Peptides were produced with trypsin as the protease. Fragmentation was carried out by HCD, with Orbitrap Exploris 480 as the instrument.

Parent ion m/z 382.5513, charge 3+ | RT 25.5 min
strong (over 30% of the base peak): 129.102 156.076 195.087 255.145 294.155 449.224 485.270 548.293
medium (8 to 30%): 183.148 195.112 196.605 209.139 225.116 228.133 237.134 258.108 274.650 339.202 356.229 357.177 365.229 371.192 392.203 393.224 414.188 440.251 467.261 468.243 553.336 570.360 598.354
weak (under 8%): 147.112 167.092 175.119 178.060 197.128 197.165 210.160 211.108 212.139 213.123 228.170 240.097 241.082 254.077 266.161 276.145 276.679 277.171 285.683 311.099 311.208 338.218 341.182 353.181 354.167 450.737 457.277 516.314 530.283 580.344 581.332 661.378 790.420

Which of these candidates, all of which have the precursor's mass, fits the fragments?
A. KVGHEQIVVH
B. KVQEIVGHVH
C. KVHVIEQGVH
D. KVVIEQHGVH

B, namely KVQEIVGHVH. Tally of matched b and y ions: 3 for A, 14 for B, 4 for C and 5 for D.

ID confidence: 99%
Annotation: 156.076 [y1 +H]; 255.145 [y2 +V]; 392.203 [y3 +H]; 196.605 [y3^2]; 449.224 [y4 +G]; 225.116 [y4^2]; 548.293 [y5 +V]; 274.650 [y5^2]; 661.378 [y6 +I]; 790.420 [y7 +E]; 228.170 [b2 +KV]; 356.229 [b3 +Q]; 485.270 [b4 +E]; 598.354 [b5 +I]; 237.134 [y2-H2O]; 450.737 [y8-H2O^2]; 210.160 [b2-H2O]; 338.218 [b3-H2O]; 339.202 [b3-NH3]; 467.261 [b4-H2O]; 468.243 [b4-NH3]; 580.344 [b5-H2O]; 581.332 [b5-NH3]; 457.277 [a4]; 570.360 [a5]; 167.092 [int GH-CO]; 195.087 [int GH]; 228.133 [int VQ]; 240.097 [int QE-H2O]; 258.108 [int QE]; 294.155 [int VGH]; 353.181 [int QEI-H2O]; 357.177 [int VQE]; 371.192 [int QEI]; 393.224 [int VGHV]